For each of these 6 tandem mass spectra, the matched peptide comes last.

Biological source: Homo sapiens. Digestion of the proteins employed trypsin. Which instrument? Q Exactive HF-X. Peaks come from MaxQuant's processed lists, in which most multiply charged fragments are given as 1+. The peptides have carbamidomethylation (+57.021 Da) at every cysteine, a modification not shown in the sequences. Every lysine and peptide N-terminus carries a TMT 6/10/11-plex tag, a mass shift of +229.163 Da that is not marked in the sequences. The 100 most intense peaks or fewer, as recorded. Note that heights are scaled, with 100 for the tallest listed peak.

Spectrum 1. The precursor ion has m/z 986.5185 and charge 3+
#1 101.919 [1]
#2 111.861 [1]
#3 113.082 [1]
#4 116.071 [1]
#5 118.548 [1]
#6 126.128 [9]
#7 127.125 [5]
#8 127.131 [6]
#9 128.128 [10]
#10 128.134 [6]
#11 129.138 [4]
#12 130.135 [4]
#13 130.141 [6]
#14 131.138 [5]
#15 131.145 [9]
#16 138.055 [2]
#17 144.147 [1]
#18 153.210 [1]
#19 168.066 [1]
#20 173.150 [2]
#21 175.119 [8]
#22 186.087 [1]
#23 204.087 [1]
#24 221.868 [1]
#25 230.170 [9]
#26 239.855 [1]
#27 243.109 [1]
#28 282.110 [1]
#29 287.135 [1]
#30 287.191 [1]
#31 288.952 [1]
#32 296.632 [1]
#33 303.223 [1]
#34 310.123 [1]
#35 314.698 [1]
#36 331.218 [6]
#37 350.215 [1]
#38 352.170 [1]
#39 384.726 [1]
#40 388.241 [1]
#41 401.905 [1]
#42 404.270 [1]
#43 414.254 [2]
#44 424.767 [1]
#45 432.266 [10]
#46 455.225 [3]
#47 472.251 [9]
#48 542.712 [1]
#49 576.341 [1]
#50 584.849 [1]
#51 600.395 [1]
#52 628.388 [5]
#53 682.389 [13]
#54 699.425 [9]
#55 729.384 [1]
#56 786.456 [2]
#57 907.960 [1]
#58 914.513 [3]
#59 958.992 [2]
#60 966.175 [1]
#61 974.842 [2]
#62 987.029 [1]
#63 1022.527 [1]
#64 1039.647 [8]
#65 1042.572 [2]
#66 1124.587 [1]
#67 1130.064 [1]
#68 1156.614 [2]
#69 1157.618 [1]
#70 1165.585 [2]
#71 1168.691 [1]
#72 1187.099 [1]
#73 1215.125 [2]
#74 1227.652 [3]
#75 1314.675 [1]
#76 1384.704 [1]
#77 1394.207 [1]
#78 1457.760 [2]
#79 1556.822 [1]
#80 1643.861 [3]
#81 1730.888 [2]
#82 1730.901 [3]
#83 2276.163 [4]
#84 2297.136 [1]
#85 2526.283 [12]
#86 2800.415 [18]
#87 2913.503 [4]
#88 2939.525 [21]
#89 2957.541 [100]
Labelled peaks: y_1 +R at 175.12 | y_4 +PAE at 472.25 | y_6 +PI at 682.39 | y_7 +K at 1039.65 | y_8 +E at 1168.69 | y_8(2+) at 584.85 | y_10 +CE at 1457.76 | y_10(2+) at 729.38 | y_11 +V at 1556.82 | y_12 +S at 1643.86 | y_13 +S at 1730.89 | y_16(2+) +QNA at 1022.53 | y_18(2+) +SQ at 1130.06 | y_19(2+) +A at 1165.59 | y_20(2+) +V at 1215.13 | y_21 +P at 2526.28 | b_1 +T at 331.22 | b_2 +T at 432.27 | b_4 +PV at 628.39 | b_5 +A at 699.43 | b_6 +S at 786.46 | b_7 +Q at 914.51 | b_8 +Q at 1042.57 | b_9 +N at 1156.61 | b_10 +A at 1227.65 | b_11 +S at 1314.68 | b_17 at 2276.16 | b_18(2+) +P at 1187.10 | y_2-17 at 287.14 | y_4-17 at 455.23 | b_2-18 at 414.25 | a_1 at 303.22 | a_2 at 404.27 | a_4 at 600.40 | prec at 2957.54 | NA internal at 186.09 | QN internal at 243.11 | cleaved tag at 230.17 | reporter at 126.13 | reporter at 127.13 | reporter at 127.13 | reporter at 128.13 | reporter at 128.13 | reporter at 129.14 | reporter at 130.14 | reporter at 130.14 | reporter at 131.14 | reporter at 131.15 | b_9 M+1 at 1157.62
Candidates, best first:
1) TTPVASQQNASSVCEEKPIPAER, 99%
Chemical formula: C119[13C]8H211N33[15N]2O43S
Precursor mass error: +0.2 ppm
Explained intensity: 79%
Cleavages seen: 19 of 22
Order taken from the database: C14-E15, P20-E22

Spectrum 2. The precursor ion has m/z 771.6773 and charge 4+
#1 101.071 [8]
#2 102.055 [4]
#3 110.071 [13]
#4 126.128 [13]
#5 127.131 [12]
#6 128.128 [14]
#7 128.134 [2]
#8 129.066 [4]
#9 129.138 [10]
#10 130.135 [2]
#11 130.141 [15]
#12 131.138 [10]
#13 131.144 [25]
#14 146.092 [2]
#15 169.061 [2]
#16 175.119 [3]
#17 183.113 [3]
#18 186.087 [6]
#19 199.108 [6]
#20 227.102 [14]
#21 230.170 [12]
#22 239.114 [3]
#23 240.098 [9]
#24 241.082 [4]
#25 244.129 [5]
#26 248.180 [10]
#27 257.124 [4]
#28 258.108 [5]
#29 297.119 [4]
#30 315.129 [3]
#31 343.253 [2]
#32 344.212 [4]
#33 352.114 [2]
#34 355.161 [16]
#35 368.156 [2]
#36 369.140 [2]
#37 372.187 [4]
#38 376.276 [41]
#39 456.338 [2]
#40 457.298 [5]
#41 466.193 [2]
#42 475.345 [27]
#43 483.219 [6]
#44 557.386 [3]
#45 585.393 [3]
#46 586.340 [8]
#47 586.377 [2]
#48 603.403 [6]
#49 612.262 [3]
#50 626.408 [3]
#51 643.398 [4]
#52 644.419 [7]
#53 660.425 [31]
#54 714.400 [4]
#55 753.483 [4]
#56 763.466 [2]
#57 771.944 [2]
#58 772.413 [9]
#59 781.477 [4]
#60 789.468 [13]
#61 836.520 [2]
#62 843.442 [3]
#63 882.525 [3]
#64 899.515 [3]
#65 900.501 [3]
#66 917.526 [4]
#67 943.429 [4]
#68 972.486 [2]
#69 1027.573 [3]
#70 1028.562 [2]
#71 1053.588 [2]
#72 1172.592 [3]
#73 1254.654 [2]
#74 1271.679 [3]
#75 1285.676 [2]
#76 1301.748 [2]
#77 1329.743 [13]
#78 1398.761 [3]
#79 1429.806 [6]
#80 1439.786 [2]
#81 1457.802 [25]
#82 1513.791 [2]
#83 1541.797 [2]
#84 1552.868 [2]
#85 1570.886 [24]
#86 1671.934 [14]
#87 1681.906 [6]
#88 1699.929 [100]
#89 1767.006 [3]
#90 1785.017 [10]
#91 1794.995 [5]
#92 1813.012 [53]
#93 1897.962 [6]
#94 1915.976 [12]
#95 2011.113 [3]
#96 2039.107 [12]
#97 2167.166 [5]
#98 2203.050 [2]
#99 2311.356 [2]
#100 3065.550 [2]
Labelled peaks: y_1 +K at 376.28 | y_2 +V at 475.35 | y_3 +Q at 603.40 | y_4 +G at 660.43 | y_5 +E at 789.47 | y_6 +Q at 917.53 | y_9 +PEQ at 1271.68 | b_1 +N at 344.21 | b_2 +L at 457.30 | b_3 +E at 586.34 | b_4 +Q at 714.40 | b_5 +E at 843.44 | b_6 +E at 972.49 | b_7 +K at 1329.74 | b_8 +Q at 1457.80 | b_9 +L at 1570.89 | b_10 +E at 1699.93 | b_11 +L at 1813.01 | b_13 +PE at 2039.11 | b_14 +Q at 2167.17 | y_3-18 at 585.39 | y_3-17 at 586.38 | y_4-17 at 643.40 | y_6-18 at 899.52 | y_6-17 at 900.50 | y_7-18 at 1027.57 | y_7-17 at 1028.56 | y_9-17 at 1254.65 | b_8-18 at 1439.79 | b_9-18 at 1552.87 | b_10-18 at 1681.91 | b_11-18 at 1795.00 | a_7 at 1301.75 | a_8 at 1429.81 | a_10 at 1671.93 | a_11 at 1785.02 | a_13 at 2011.11 | GQ internal at 186.09 | PE-28 internal at 199.11 | PE internal at 227.10 | EQ-18 internal at 240.10 | QQ internal at 257.12 | EQ internal at 258.11 | QEG-18 internal at 297.12 | QEG internal at 315.13 | PEQ internal at 355.16 | PEQQ internal at 483.22 | PEQQE internal at 612.26 | imm Q at 101.07 | imm E at 102.06 | cleaved tag at 230.17 | reporter at 126.13 | reporter at 127.13 | reporter at 128.13 | reporter at 128.13 | reporter at 129.14 | reporter at 130.14 | reporter at 130.14 | reporter at 131.14 | reporter at 131.14
Candidates, best first:
1) NLEQEEKQLELPEQQEGQVK, 99%
Chemical formula: C125[13C]12H226N31[15N]3O45
Precursor mass error: +1.5 ppm
Explained intensity: 82%
Cleavages seen: 18 of 19
Order taken from the database: P12-E13

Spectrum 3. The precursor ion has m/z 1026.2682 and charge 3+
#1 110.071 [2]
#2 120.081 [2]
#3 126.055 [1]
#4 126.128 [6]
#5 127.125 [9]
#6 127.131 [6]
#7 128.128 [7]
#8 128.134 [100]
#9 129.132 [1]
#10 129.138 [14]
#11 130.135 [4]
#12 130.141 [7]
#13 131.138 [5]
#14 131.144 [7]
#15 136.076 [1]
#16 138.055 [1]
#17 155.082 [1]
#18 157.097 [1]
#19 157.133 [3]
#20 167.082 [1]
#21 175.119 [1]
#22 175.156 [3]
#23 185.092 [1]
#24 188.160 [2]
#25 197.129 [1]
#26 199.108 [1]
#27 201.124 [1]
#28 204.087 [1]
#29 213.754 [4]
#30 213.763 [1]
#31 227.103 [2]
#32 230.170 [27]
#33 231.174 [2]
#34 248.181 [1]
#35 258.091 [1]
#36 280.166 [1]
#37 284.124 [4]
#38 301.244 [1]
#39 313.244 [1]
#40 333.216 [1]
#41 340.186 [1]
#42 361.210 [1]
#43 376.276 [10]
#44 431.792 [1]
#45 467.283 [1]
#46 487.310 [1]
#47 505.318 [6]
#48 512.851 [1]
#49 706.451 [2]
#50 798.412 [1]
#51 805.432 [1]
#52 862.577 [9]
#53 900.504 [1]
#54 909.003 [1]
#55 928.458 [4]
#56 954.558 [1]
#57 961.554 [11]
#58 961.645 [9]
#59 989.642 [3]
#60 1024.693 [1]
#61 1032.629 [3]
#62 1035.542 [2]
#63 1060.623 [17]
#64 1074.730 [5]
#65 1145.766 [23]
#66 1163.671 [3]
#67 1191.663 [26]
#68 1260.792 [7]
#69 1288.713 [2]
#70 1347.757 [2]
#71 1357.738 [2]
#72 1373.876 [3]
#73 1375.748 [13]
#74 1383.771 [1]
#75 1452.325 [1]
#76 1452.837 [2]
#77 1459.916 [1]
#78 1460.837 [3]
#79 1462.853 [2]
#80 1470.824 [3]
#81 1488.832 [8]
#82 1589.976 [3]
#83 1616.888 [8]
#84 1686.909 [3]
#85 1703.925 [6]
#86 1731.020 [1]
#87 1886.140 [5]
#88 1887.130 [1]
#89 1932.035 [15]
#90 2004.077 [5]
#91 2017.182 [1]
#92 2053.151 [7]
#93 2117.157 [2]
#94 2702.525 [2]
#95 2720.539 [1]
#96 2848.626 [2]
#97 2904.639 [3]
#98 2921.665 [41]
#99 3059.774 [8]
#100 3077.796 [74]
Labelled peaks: y_1 +K at 376.28 | y_2 +E at 505.32 | y_3 +K at 862.58 | y_3(2+) at 431.79 | y_4 +V at 961.65 | y_5 +L at 1074.73 | y_6 +A at 1145.77 | y_7 +D at 1260.79 | y_8 +L at 1373.88 | y_13 at 1886.14 | y_14 +M at 2017.18 | b_1 +M at 361.21 | b_4 +NKE at 961.55 | b_5 +V at 1060.62 | b_6 +M at 1191.66 | b_7 +P at 1288.71 | b_8 +S at 1375.75 | b_9 +I at 1488.83 | b_10 +Q at 1616.89 | b_11 +S at 1703.93 | b_12(2+) +L at 909.00 | b_13 +D at 1932.04 | y_2-18 at 487.31 | b_8-18 at 1357.74 | b_9-18 at 1470.82 | b_11-17 at 1686.91 | a_1 at 333.22 | a_5 at 1032.63 | a_6 at 1163.67 | a_8 at 1347.76 | a_9 at 1460.84 | PS-28 internal at 157.10 | PS-18 internal at 167.08 | PS internal at 185.09 | SI internal at 201.12 | cleaved tag at 230.17 | reporter at 126.13 | reporter at 127.13 | reporter at 127.13 | reporter at 128.13 | reporter at 128.13 | reporter at 129.13 | reporter at 129.14 | reporter at 130.14 | reporter at 130.14 | reporter at 131.14 | reporter at 131.14 | cleaved tag M+1 at 231.17 | y_13 M+1 at 1887.13
Candidates, best first:
1) MNKEVMPSIQSLDALVKEK, 99%
Chemical formula: C125[13C]16H242N28[15N]4O38S2
Precursor mass error: -0.6 ppm
Explained intensity: 65%
Cleavages seen: 16 of 18
Order taken from the database: N2-E4

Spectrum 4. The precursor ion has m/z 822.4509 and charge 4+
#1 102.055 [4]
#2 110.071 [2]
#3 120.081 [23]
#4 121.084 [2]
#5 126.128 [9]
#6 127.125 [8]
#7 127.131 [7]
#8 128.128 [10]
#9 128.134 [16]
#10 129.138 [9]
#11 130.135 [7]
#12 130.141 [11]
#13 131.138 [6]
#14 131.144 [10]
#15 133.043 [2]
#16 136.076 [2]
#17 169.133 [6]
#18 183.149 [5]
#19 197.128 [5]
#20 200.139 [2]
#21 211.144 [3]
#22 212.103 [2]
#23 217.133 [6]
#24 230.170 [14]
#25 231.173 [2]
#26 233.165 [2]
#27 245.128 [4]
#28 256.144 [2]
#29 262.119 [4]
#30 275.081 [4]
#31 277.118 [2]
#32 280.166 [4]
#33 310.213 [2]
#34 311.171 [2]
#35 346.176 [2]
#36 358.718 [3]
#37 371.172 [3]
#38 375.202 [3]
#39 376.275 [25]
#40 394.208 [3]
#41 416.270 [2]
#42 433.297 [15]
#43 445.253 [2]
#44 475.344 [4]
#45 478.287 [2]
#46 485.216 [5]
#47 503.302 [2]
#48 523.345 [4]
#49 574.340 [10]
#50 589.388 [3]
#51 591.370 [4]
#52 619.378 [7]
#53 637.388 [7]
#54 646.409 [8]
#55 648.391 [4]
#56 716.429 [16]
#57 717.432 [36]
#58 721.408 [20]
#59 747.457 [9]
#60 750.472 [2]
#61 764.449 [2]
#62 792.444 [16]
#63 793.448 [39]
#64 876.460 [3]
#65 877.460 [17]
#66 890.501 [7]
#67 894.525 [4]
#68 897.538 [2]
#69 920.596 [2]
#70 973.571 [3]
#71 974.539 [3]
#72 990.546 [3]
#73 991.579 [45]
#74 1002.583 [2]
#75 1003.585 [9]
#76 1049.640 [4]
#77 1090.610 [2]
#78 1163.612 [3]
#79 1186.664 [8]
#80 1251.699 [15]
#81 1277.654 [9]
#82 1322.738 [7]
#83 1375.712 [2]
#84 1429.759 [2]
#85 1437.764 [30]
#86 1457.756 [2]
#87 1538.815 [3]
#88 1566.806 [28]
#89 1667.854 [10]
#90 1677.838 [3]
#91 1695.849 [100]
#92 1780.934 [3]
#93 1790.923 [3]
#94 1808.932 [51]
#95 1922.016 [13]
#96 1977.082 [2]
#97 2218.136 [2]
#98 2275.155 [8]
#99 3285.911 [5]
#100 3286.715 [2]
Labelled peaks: y_1 +K at 376.28 | y_2 +V at 475.34 | y_3 +N at 589.39 | y_4 +G at 646.41 | y_5 +T at 747.46 | y_6 +F at 894.53 | y_7 +P at 991.58 | b_4 at 920.60 | b_5 +E at 1049.64 | b_7 +SD at 1251.70 | b_8 +A at 1322.74 | b_9 +D at 1437.76 | b_10 +E at 1566.81 | b_11 +E at 1695.85 | b_12 +L at 1808.93 | b_13 +L at 1922.02 | y_7-18 at 973.57 | b_11-18 at 1677.84 | b_12-18 at 1790.92 | a_10 at 1538.82 | a_11 at 1667.85 | a_12 at 1780.93 | IP-28 internal at 183.15 | IP internal at 211.14 | PF-28 internal at 217.13 | PF internal at 245.13 | FN internal at 262.12 | PFT internal at 346.18 | LFN internal at 375.20 | imm E at 102.06 | imm F at 120.08 | cleaved tag at 230.17 | reporter at 126.13 | reporter at 127.13 | reporter at 127.13 | reporter at 128.13 | reporter at 128.13 | reporter at 129.14 | reporter at 130.14 | reporter at 130.14 | reporter at 131.14 | reporter at 131.14 | imm F M+1 at 121.08 | cleaved tag M+1 at 231.17
Candidates, best first:
1) SKFVESDADEELLFNIPFTGNVK, 99%
Chemical formula: C142[13C]12H239N30[15N]3O45
Precursor mass error: +0.1 ppm
Explained intensity: 61%
Cleavages seen: 16 of 22
Order taken from the database: S1-V4, S6-D7, F14-I16

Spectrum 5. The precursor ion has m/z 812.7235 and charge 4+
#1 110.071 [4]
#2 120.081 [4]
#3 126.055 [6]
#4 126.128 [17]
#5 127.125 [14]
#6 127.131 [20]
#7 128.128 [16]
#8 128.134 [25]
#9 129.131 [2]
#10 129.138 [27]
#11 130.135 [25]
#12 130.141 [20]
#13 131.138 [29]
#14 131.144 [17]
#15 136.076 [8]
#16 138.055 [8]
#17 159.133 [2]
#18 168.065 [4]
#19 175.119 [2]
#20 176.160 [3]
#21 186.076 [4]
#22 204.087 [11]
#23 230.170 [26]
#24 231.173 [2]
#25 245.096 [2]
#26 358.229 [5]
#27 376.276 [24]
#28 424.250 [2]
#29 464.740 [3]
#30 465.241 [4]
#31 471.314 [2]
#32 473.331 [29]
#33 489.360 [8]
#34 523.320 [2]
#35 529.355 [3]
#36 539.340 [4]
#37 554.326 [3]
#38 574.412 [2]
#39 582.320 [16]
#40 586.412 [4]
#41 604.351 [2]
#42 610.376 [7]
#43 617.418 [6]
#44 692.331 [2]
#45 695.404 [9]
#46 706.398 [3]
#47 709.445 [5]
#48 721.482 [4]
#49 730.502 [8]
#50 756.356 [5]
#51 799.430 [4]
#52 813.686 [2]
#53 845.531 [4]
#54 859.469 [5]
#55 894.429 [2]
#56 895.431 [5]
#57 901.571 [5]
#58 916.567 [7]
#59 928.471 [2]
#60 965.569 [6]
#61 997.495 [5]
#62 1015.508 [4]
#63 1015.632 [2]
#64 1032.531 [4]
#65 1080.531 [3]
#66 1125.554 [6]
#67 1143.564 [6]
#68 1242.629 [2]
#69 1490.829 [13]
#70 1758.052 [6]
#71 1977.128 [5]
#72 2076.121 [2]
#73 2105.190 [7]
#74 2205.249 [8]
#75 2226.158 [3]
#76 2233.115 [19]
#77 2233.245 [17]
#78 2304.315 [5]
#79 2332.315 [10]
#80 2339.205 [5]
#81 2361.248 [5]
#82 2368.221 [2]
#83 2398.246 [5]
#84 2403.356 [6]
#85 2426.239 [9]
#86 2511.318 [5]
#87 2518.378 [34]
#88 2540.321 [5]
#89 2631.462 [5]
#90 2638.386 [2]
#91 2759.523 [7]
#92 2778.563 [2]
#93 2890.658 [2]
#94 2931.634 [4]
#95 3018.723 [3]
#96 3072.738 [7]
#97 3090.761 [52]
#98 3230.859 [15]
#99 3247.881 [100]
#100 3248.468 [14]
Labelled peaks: y_1 +K at 376.28 | y_2 +L at 489.36 | y_3 +Q at 617.42 | y_4 +L at 730.50 | y_5 +D at 845.53 | y_6 +A at 916.57 | y_7 +V at 1015.63 | y_11 at 1758.05 | y_19 at 2890.66 | b_1 +Q at 358.23 | b_2 +L at 471.31 | b_9 at 1490.83 | b_11 +KE at 1977.13 | b_12 +Q at 2105.19 | b_13 +Q at 2233.25 | b_14 +V at 2332.32 | b_15 +A at 2403.36 | b_16 +D at 2518.38 | b_17 +L at 2631.46 | b_18 +Q at 2759.52 | a_13 at 2205.25 | a_14 at 2304.32 | prec at 3247.88 | cleaved tag at 230.17 | reporter at 126.13 | reporter at 127.13 | reporter at 127.13 | reporter at 128.13 | reporter at 128.13 | reporter at 129.13 | reporter at 129.14 | reporter at 130.14 | reporter at 130.14 | reporter at 131.14 | reporter at 131.14 | cleaved tag M+1 at 231.17
Candidates, best first:
1) QLSSEKLMDKEQQVADLQLK, 99%
Chemical formula: C131[13C]16H251N31[15N]4O43S
Precursor mass error: -0.6 ppm
Explained intensity: 58%
Cleavages seen: 12 of 19
Order taken from the database: S3-D9, K10-E11

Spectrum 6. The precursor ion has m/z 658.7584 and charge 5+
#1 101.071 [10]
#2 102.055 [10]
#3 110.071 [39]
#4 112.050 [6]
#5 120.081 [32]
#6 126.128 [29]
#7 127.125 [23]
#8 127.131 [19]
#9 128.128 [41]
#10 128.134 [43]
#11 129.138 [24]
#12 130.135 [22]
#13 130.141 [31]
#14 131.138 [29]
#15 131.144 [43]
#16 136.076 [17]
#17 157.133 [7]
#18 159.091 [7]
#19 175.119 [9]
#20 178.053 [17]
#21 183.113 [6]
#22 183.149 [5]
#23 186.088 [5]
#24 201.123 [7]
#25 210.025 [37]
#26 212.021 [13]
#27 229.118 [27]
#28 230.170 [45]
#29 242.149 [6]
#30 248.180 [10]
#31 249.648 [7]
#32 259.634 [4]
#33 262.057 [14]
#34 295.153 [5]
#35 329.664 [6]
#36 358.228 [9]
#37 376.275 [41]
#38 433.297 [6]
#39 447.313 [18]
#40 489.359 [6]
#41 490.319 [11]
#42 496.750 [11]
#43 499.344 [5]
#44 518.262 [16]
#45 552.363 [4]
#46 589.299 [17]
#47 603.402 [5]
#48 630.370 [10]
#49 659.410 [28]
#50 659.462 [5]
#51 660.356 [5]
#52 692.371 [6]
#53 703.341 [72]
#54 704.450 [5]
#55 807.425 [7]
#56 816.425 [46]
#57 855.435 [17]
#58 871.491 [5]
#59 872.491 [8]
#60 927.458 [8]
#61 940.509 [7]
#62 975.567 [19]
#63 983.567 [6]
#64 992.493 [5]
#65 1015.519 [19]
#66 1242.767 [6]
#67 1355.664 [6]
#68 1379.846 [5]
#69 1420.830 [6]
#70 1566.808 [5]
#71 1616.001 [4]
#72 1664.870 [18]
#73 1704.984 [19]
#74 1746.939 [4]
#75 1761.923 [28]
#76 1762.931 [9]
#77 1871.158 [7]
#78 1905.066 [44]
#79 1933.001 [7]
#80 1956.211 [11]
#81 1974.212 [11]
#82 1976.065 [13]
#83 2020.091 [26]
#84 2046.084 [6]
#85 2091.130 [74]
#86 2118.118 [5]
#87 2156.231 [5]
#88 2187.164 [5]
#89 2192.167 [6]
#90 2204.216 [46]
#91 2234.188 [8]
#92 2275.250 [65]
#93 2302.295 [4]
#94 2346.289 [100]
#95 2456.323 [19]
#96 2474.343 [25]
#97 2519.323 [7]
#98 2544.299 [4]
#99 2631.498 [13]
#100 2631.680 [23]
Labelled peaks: y_1 +K at 376.28 | y_2 +A at 447.31 | y_6(2+) at 552.36 | y_9 +GEM at 1420.83 | y_11 +QR at 1704.98 | y_13 +AE at 1905.07 | y_14 +D at 2020.09 | y_15 +A at 2091.13 | y_16 +I at 2204.22 | y_17 +A at 2275.25 | y_18 +A at 2346.29 | y_19 +Q at 2474.34 | b_1 +Q at 358.23 | b_2 +C at 518.26 | b_3 +A at 589.30 | b_4 +N at 703.34 | b_5 +L at 816.43 | b_7 +QA at 1015.52 | y_19-18 at 2456.32 | b_6-17 at 927.46 | AN internal at 186.09 | LQ internal at 242.15 | imm Q at 101.07 | imm E at 102.06 | cleaved tag at 230.17 | reporter at 126.13 | reporter at 127.13 | reporter at 127.13 | reporter at 128.13 | reporter at 128.13 | reporter at 129.14 | reporter at 130.14 | reporter at 130.14 | reporter at 131.14 | reporter at 131.14
Candidates, best first:
1) QCANLQAAIADAEQRGEMALKDAK, 99%
Chemical formula: C130[13C]12H240N37[15N]3O44S2
Precursor mass error: +0.9 ppm
Explained intensity: 61%
Cleavages seen: 16 of 23
Order taken from the database: A12-E13, Q14-R15, G16-M18, A19-D22